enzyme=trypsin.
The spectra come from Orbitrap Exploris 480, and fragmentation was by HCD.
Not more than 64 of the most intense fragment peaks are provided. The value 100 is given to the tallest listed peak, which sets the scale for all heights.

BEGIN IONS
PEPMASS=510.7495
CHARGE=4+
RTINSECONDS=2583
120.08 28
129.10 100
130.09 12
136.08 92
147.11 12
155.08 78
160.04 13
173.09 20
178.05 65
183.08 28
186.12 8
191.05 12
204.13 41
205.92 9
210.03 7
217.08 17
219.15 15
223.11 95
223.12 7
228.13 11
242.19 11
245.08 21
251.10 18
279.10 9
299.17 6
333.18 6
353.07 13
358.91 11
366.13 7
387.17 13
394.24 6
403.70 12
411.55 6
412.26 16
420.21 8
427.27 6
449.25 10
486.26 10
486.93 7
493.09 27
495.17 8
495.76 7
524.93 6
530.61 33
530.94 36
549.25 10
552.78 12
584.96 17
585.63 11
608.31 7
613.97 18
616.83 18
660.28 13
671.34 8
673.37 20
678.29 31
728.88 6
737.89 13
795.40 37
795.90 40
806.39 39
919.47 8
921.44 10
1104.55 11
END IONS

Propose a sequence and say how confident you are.
EASYDEIKNAIKEESEGK
Confidence in the match: 99%

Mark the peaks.
147.11: y1 | 204.13: y2 | 333.18: y3 | 420.21: y4 | 549.25: y5 | 678.29: y6 | 806.39: y7 | 403.70: y7²⁺ | 919.47: y8 | 495.76: y9²⁺ | 1104.55: y10 | 552.78: y10²⁺ | 616.83: y11²⁺ | 411.55: y11³⁺ | 673.37: y12²⁺ | 449.25: y12³⁺ | 737.89: y13²⁺ | 795.40: y14²⁺ | 530.61: y14³⁺ | 584.96: y15³⁺ | 613.97: y16³⁺ | 129.10: y1-H2O | 130.09: y1-NH3 | 186.12: y2-H2O | 660.28: y6-H2O | 608.31: y11-NH3²⁺ | 728.88: y13-H2O²⁺ | 183.08: b2-H2O | 173.09: a2 | 217.08: internal ES | 223.11: internal SY-CO | 242.19: internal IK | 245.08: internal DE | 251.10: internal SY | 279.10: internal YD | 299.17: internal NAI | 366.13: internal SYD | 427.27: internal IKNA | 486.26: internal DEIK | 495.17: internal SYDE | 136.08: imm. Y | 530.94: y14³⁺ 13C | 795.90: y14²⁺ 13C

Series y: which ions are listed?
y1, y2, y3, y4, y5, y6, y7, y8, y9, y10, y11, y12, y13, y14, y15 and y16.

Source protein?
Glyceraldehyde-3-phosphate dehydrogenase (LOC100781161, I1JXG9, Glycine max), residues 254 to 271; it is shared, with other genes numbering 4.

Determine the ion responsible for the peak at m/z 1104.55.
At m/z 1104.55: y10, corresponding to the last 10 residues (NAIKEESEGK), charge 1+.